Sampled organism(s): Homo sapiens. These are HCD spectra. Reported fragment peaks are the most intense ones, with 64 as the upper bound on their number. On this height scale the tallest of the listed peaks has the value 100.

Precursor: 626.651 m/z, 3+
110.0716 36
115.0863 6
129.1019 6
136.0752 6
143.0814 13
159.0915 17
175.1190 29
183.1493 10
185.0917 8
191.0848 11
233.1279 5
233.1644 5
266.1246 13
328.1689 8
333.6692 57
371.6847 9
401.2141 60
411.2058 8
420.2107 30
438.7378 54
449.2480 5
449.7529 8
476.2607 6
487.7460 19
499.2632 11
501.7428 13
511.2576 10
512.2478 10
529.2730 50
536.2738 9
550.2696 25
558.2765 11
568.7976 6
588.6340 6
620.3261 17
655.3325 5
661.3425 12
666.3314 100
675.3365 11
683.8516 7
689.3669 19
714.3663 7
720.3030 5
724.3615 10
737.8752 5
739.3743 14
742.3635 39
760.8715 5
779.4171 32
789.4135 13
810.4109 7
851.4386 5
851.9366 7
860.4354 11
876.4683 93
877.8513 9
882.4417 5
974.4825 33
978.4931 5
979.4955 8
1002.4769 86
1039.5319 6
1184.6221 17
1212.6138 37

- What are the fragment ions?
  * 110.0716 = imm H
* 136.0752 = imm Y
* 159.0915 = imm W
* 175.1190 = y1
* 185.0917 = internal PS
* 266.1246 = internal HQ
* 328.1689 = b6 2+
* 333.6692 = y5 2+
* 371.6847 = b7 2+
* 401.2141 = y3
* 411.2058 = b8-H2O 2+
* 420.2107 = b8 2+
* 438.7378 = y7 2+
* 476.2607 = internal PLHQ
* 501.7428 = b9 2+
* 511.2576 = y4-H2O
* 512.2478 = y4-NH3
* 529.2730 = y4
* 550.2696 = b10 2+
* 558.2765 = b5
* 568.7976 = y9 2+
* 588.6340 = y14 3+
* 655.3325 = b6
* 666.3314 = y5
* 675.3365 = b12 2+
* 714.3663 = a7
* 739.3743 = b13 2+
* 742.3635 = b7
* 779.4171 = y6
* 789.4135 = y13 2+
* 876.4683 = y7
* 974.4825 = a9
* 1002.4769 = b9
* 1039.5319 = y8
* 1184.6221 = a11
* 1212.6138 = b11

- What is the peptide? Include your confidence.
    GGWTRPSPYPLHQPER	99%